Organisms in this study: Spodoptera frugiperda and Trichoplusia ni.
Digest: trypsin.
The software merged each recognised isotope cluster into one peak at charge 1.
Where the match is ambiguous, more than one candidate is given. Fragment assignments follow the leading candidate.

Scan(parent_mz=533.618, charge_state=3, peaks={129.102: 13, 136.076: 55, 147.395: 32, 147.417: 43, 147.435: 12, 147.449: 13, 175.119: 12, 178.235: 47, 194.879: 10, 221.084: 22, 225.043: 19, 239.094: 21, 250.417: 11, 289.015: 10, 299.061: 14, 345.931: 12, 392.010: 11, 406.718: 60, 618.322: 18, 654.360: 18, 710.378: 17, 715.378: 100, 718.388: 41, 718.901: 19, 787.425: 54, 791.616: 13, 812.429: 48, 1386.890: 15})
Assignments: 175.119 y1 +R, 618.322 y5, 715.378 y6 +P, 812.429 y7 +P, 406.718 y7++, 654.360 y11++, 718.388 y12++ +Q, 787.425 b6, 136.076 imm Y
Sequences that fit: {"YQNRPKPPSNLER": 0.99}
Modified residues: none; Elemental formula: C69H111N23O21; Share of listed intensity explained: 53%; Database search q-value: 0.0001; Observed mass: 1597.832 Da